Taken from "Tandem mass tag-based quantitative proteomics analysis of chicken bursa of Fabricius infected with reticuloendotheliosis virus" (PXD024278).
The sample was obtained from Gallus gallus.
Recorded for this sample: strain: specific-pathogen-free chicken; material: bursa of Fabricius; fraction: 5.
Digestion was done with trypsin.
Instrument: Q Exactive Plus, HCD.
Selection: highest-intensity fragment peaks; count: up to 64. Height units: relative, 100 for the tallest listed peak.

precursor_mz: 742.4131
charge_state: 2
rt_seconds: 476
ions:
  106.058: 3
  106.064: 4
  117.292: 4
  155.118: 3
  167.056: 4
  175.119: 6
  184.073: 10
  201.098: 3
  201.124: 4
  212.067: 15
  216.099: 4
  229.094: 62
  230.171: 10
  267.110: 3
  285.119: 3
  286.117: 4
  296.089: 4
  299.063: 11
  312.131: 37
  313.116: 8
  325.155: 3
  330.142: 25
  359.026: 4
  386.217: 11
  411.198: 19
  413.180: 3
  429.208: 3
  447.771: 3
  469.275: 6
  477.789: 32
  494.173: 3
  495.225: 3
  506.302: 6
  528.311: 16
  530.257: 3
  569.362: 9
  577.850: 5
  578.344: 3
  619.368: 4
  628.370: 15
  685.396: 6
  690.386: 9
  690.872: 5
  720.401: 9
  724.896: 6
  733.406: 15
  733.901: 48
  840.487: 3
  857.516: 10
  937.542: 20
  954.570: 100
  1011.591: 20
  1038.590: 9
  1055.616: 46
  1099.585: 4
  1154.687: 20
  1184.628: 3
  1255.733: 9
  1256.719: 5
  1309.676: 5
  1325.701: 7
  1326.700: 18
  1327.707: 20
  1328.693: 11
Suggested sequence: NNTVTPGGK(+229.16)PNR (confidence 99%)
Modified residues: a TMT 6/10/11-plex tag on K9
Theoretical neutral mass: 1482.8106 Da
Share of listed intensity explained: 74%
Backbone bonds with an ion: 8 of 11
Organism: Gallus gallus
Fragment matches: 175.119 y1; 386.217 y3; 857.516 y6; 954.570 y7; 477.789 y7^2; 1055.616 y8; 528.311 y8^2; 1154.687 y9; 577.850 y9^2; 1255.733 y10; 628.370 y10^2; 685.396 y11^2; 229.094 b2; 330.142 b3; 429.208 b4; 530.257 b5; 840.487 y6-NH3; 937.542 y7-NH3; 469.275 y7-NH3^2; 1038.590 y8-NH3; 619.368 y10-H2O^2; 212.067 b2-NH3; 312.131 b3-H2O; 313.116 b3-NH3; 411.198 b4-H2O; 201.098 a2; 733.406 p-H2O^2; 733.901 p-NH3^2; 201.124 int(TV); 216.099 int(NT); 569.362 int(K(+229.16)PN); 230.171 intact tag